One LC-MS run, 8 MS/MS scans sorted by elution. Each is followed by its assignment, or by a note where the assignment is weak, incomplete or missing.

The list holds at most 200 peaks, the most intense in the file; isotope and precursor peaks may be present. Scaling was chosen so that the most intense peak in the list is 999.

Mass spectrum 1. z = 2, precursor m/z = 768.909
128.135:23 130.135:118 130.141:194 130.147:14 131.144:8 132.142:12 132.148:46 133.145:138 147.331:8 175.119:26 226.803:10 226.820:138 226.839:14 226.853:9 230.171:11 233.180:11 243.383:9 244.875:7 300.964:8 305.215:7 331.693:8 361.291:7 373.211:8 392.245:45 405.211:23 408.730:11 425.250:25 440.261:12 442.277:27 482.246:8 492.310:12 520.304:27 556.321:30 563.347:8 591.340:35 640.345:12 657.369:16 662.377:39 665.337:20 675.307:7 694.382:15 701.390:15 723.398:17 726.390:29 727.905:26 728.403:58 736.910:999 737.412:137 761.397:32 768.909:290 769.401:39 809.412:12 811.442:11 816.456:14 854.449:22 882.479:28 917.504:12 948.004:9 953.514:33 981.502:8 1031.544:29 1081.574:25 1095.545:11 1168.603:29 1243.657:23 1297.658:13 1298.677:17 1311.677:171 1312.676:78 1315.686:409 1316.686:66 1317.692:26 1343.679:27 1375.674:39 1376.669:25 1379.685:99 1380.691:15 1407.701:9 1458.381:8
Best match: [TMTpro]-SQAAM[Oxidation]ATNPVAR
Estimated confidence: 90%
PTMs: a TMTpro tag on the N-terminus and oxidation on M5
Formula: C57[13C]7H110N18[15N]2O21S
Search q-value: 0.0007
Species: Bdellovibrio bacteriovorus
Residues the ladder does not order: P9-A11
Peaks accounted for: 128.14 reporter, 130.14 reporter, 130.14 reporter, 130.15 reporter, 131.14 reporter, 132.14 reporter, 132.15 reporter, 133.15 reporter, 175.12 y1, 305.22 tag ion, 392.25 b1, 425.25 y4-NH3, 442.28 y4, 492.31 a2, 520.30 b2, 556.32 y5, 563.35 a3, 591.34 b3, 640.35 y6-NH3, 657.37 y6, 662.38 b4, 728.40 y7, 736.91 prec-CH4SO 2+, 737.41 prec-CH4SO 2+ M+1, 768.91 prec 2+, 809.41 b5, 811.44 y8-CH4SO, 816.46 b6-CH4SO, 882.48 y9-CH4SO, 917.50 b7-CH4SO, 953.51 y10-CH4SO, 981.50 b7, 1031.54 b8-CH4SO, 1081.57 y11-CH4SO, 1095.55 b8

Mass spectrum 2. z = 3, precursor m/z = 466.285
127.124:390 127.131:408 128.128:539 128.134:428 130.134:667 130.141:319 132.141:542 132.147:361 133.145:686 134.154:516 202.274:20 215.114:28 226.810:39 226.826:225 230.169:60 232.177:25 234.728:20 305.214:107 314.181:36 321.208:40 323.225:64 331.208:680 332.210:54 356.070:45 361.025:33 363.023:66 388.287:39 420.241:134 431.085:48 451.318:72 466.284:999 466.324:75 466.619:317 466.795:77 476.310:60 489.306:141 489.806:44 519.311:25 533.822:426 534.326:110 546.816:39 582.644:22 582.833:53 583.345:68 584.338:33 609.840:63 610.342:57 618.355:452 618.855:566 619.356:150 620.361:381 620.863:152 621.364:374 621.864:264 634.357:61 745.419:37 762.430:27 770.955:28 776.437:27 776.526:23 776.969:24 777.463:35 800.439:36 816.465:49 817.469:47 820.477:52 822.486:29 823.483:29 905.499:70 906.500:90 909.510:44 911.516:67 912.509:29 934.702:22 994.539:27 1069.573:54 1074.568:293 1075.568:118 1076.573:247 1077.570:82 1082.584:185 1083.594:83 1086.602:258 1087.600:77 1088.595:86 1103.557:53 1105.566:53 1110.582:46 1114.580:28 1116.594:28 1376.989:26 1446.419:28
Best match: [TMTpro]-DVK[TMTpro]DVGR
Estimated confidence: 70%
Peaks accounted for: 127.12 reporter, 127.13 reporter, 128.13 reporter, 128.13 reporter, 130.13 reporter, 130.14 reporter, 132.14 reporter, 132.15 reporter, 133.15 reporter, 134.15 reporter, 215.11 y2-NH3, 305.21 tag ion, 314.18 y3-NH3, 331.21 y3, 332.21 y3 M+1, 420.24 b1, 466.28 prec 3+, 466.62 prec 3+ M+1, 476.31 b3 2+, 489.31 y6 2+, 489.81 y6 2+ M+1, 519.31 b2, 533.82 b4 2+, 534.33 b4 2+ M+1

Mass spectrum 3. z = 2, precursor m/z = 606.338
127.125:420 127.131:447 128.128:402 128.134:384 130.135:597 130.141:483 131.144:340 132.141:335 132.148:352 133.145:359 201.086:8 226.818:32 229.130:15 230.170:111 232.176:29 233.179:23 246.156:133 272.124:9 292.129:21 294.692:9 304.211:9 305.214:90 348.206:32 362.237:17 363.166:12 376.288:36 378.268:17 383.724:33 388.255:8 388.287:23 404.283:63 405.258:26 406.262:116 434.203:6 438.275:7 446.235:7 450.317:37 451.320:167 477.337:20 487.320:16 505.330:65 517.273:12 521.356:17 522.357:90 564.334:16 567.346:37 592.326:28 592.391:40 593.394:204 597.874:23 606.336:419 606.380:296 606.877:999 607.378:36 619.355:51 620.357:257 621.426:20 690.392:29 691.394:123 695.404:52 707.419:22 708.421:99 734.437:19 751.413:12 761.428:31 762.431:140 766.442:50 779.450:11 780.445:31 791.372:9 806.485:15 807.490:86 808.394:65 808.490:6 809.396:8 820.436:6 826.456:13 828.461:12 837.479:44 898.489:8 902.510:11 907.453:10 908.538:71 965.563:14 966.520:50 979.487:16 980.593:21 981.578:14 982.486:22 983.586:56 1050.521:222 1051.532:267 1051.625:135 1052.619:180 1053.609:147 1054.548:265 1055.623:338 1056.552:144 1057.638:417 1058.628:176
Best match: [TMTpro]-VYQAAEAR
Estimated confidence: 90%
PTMs: a TMTpro tag on the N-terminus
Formula: C47[13C]7H87N13[15N]2O16
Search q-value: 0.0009
Species: Bdellovibrio bacteriovorus
Residues the ladder does not order: A7-R8
Peaks accounted for: 127.13 reporter, 127.13 reporter, 128.13 reporter, 128.13 reporter, 130.14 reporter, 130.14 reporter, 131.14 reporter, 132.14 reporter, 132.15 reporter, 133.15 reporter, 229.13 y2-NH3, 246.16 y2, 305.21 tag ion, 376.29 a1, 404.28 b1, 446.24 y4, 517.27 y5, 567.35 b2, 606.34 prec 2+, 695.40 b3, 766.44 b4, 791.37 y7-NH3, 808.39 y7, 809.40 y7 M+1, 837.48 b5, 966.52 b6

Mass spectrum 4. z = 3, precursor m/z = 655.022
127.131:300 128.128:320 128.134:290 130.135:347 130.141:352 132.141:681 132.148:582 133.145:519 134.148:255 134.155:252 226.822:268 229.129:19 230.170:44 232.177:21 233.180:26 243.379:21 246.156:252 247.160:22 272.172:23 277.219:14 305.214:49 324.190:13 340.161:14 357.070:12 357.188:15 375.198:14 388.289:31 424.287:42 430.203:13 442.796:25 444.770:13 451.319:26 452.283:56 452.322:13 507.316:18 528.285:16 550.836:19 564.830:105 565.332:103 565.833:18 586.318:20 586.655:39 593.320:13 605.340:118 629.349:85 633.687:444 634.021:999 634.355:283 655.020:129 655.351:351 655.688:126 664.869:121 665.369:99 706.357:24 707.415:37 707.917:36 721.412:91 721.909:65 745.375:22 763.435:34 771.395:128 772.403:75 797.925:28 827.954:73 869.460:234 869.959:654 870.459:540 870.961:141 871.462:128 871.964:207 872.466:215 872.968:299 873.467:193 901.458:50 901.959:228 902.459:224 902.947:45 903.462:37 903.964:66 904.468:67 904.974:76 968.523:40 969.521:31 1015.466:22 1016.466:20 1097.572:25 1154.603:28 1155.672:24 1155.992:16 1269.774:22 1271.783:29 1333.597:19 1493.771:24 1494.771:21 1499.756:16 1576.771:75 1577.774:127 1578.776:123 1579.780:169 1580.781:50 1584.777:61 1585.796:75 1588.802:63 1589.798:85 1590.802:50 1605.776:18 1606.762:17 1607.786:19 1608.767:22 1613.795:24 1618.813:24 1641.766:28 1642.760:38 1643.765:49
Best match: [TMTpro]-FK[TMTpro]EDEALM[Oxidation]EAR
Estimated confidence: 90%
PTMs: a TMTpro tag on the N-terminus, a TMTpro tag on K2 and oxidation on M8
Formula: C73[13C]14H141N17[15N]4O27S
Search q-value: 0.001
Species: Bdellovibrio bacteriovorus
Residues the ladder does not order: A10-R11
Peaks accounted for: 127.13 reporter, 128.13 reporter, 128.13 reporter, 130.14 reporter, 130.14 reporter, 132.14 reporter, 132.15 reporter, 133.15 reporter, 134.15 reporter, 134.16 reporter, 229.13 y2-NH3, 246.16 y2, 247.16 y2 M+1, 305.21 tag ion, 357.19 y3-H2O, 375.20 y3, 424.29 a1, 442.80 b2 2+, 452.28 b1, 507.32 b3 2+, 564.83 b4 2+, 565.33 b4 2+ M+1, 565.83 b4 2+ M+2, 629.35 b5 2+, 633.69 prec-CH4SO 3+, 634.02 prec-CH4SO 3+ M+1, 634.36 prec-CH4SO 3+ M+2, 655.02 prec 3+, 664.87 b6 2+, 665.37 b6 2+ M+1, 706.36 y6, 721.41 b7 2+, 721.91 b7 2+ M+1, 771.40 y7-CH4SO, 772.40 y7-CH4SO M+1, 1015.47 y9-CH4SO, 1016.47 y9-CH4SO M+1

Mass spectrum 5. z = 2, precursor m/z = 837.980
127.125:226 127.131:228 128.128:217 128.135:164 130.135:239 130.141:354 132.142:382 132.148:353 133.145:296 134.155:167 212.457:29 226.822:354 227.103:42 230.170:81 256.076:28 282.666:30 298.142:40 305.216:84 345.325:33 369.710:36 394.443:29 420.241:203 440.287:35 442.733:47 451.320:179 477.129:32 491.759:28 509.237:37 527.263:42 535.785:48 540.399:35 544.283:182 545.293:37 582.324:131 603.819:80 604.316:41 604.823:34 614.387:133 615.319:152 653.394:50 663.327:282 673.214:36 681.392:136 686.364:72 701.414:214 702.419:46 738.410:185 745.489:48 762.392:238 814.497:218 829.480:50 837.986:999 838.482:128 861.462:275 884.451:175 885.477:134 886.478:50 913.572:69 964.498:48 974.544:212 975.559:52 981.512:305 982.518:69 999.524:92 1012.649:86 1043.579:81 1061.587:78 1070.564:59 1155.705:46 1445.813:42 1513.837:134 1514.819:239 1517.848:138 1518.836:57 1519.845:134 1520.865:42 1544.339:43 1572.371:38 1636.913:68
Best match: [TMTpro]-DQDVVLSYK[TMTpro]
Estimated confidence: 99%
PTMs: a TMTpro tag on the N-terminus and a TMTpro tag on K9
Formula: C63[13C]14H125N13[15N]4O23
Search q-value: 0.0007
Species: Bdellovibrio bacteriovorus
Residues the ladder does not order: Q2-D3
Peaks accounted for: 127.13 reporter, 127.13 reporter, 128.13 reporter, 128.14 reporter, 130.14 reporter, 130.14 reporter, 132.14 reporter, 132.15 reporter, 133.15 reporter, 134.16 reporter, 305.22 tag ion, 420.24 b1, 451.32 y1, 614.39 y2, 663.33 b3, 701.41 y3, 702.42 y3 M+1, 762.39 b4, 814.50 y4, 829.48 prec-NH3 2+, 837.99 prec 2+, 838.48 prec 2+ M+1, 861.46 b5, 913.57 y5, 974.54 b6, 1012.65 y6, 1043.58 b7-H2O, 1061.59 b7

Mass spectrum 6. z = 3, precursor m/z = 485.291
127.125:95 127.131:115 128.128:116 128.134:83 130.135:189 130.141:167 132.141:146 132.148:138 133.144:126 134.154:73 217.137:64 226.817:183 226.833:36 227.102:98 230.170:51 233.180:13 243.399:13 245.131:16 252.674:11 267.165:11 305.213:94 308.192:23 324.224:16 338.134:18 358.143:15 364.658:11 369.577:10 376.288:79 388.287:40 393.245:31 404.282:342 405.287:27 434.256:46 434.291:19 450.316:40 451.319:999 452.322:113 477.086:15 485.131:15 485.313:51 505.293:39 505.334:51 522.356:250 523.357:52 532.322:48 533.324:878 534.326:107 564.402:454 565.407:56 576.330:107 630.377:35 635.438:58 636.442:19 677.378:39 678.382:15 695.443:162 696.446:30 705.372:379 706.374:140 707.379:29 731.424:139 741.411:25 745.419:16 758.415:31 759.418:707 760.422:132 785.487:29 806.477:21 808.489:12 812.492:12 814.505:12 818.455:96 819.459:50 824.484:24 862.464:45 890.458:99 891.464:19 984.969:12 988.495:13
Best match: [TMTpro]-VEPEMLK[TMTpro]
Estimated confidence: 99%
PTMs: a TMTpro tag on the N-terminus and a TMTpro tag on K7
Formula: C53[13C]14H114N10[15N]4O18S
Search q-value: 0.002
Species: Bdellovibrio bacteriovorus
Residues the ladder does not order: none
Peaks accounted for: 127.13 reporter, 127.13 reporter, 128.13 reporter, 128.13 reporter, 130.14 reporter, 130.14 reporter, 132.14 reporter, 132.15 reporter, 133.14 reporter, 134.15 reporter, 217.14 internal-ML-CO, 227.10 internal-EP, 245.13 internal-ML, 305.21 tag ion, 358.14 internal-PEM, 376.29 a1, 404.28 b1, 405.29 b1 M+1, 434.29 y1-NH3, 451.32 y1, 452.32 y1 M+1, 505.33 a2, 533.32 b2, 534.33 b2 M+1, 564.40 y2, 565.41 y2 M+1, 630.38 b3, 695.44 y3, 696.45 y3 M+1, 731.42 a4, 741.41 b4-H2O, 759.42 b4, 760.42 b4 M+1, 806.48 y4-H2O, 824.48 y4, 862.46 a5, 890.46 b5, 891.46 b5 M+1

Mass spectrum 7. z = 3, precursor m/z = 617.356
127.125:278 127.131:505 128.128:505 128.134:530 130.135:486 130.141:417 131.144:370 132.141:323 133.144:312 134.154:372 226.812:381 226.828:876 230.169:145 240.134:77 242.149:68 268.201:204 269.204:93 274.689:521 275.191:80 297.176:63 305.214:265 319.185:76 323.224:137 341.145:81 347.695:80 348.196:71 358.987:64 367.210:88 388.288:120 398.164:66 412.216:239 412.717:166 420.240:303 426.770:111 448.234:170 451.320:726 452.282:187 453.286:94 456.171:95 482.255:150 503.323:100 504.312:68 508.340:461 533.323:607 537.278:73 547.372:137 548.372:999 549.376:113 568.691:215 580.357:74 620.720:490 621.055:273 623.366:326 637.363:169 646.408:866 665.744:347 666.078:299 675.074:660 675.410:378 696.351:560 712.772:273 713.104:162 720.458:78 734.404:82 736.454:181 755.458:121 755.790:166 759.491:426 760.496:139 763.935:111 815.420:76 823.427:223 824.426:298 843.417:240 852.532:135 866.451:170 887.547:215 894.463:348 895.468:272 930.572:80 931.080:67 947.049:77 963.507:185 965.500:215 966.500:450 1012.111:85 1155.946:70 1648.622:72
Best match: [TMTpro]-DLILQPDQDGK[TMTpro]
Estimated confidence: 99%
PTMs: a TMTpro tag on the N-terminus and a TMTpro tag on K11
Formula: C69[13C]14H138N16[15N]4O26
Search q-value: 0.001
Species: Bdellovibrio bacteriovorus
Residues the ladder does not order: D7-Q8
Peaks accounted for: 127.13 reporter, 127.13 reporter, 128.13 reporter, 128.13 reporter, 130.14 reporter, 130.14 reporter, 131.14 reporter, 132.14 reporter, 133.14 reporter, 134.15 reporter, 305.21 tag ion, 341.15 internal-QPD, 367.21 y4-H2O 2+, 420.24 b1, 451.32 y1, 452.28 internal-ILQP, 453.29 internal-ILQP M+1, 456.17 internal-PDQD, 482.26 y6 2+, 508.34 y2, 533.32 b2, 537.28 y7-H2O 2+, 623.37 y3, 646.41 b3, 734.40 y4-NH3, 759.49 b4, 760.50 b4 M+1, 866.45 y5, 887.55 b5, 963.51 y6

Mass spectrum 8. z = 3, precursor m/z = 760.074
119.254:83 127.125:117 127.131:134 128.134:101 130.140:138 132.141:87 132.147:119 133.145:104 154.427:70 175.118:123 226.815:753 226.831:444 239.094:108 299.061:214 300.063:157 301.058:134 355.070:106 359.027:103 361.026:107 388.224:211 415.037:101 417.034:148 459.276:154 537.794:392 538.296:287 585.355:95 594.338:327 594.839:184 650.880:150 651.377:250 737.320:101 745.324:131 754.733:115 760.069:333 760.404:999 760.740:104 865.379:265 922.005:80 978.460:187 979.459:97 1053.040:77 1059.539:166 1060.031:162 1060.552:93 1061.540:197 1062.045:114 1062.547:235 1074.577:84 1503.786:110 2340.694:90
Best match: [TMTpro]-RAQDGLELLIQNGEFDR
Estimated confidence: 90%
PTMs: a TMTpro tag on the N-terminus
Formula: C92[13C]7H161N27[15N]2O32
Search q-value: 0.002
Species: Bdellovibrio bacteriovorus
Residues the ladder does not order: R1-D4, G5-E7, N12-D16
Peaks accounted for: 127.13 reporter, 127.13 reporter, 128.13 reporter, 130.14 reporter, 132.14 reporter, 132.15 reporter, 133.15 reporter, 175.12 y1, 388.22 b4 2+, 537.79 b7 2+, 538.30 b7 2+ M+1, 594.34 b8 2+, 594.84 b8 2+ M+1, 650.88 b9 2+, 737.32 y6, 760.07 prec 3+, 865.38 y7, 978.46 y8, 979.46 y8 M+1, 1074.58 b7, 1503.79 y13

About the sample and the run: The analysed material came from Bdellovibrio bacteriovorus HD100. Sample details: strain: HD100 and K-12 MG1655; material: cell pellet; genotype: wild type; medium: Ca/HEPES buffer. Enzyme: trypsin. Acquisition instrument: Orbitrap Fusion Lumos.